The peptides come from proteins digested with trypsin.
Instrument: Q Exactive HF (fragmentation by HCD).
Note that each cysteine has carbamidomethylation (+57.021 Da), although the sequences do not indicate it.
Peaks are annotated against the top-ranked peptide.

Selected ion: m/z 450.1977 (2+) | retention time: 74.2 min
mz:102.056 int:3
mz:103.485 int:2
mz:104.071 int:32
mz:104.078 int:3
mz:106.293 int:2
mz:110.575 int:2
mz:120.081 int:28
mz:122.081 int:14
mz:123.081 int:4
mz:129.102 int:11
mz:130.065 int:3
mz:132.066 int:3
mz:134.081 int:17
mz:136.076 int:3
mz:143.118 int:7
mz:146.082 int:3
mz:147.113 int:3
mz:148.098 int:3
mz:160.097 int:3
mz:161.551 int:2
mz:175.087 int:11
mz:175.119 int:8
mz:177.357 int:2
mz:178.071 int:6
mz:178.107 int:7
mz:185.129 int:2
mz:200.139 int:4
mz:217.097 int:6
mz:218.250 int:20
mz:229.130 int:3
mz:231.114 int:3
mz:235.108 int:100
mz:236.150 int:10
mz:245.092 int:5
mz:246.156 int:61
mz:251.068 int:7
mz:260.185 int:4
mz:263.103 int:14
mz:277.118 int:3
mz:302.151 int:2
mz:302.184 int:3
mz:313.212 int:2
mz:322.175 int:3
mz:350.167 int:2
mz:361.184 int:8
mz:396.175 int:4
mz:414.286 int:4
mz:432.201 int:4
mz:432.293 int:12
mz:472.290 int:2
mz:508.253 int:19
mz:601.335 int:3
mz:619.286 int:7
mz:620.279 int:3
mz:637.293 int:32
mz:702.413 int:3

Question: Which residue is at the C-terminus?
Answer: Arginine, R.

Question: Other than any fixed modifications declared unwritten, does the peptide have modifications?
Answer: None to report.

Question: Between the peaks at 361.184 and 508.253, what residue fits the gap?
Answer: Observed difference: 147.069. Matching residue: phenylalanine (F). Residue mass: 147.068.

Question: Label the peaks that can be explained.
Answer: 175.119 is y1, 246.156 is y2, 361.184 is y3, 508.253 is y4, 637.293 is y5, 263.103 is b2, 229.130 is y2-NH3, 619.286 is y5-H2O, 245.092 is b2-H2O, 235.108 is a2, 277.118 is int(FE), 102.056 is imm E, 120.081 is imm F

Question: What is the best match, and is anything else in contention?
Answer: DFEFDAR [0.99]

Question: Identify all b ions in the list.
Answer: b2.

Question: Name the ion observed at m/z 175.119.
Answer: The peak at m/z 175.119 comes from y1, that is, the last residue (R), charge 1+.

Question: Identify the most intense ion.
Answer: m/z 235.108, ion a2, the first 2 residues (DF), charge 1+, minus CO.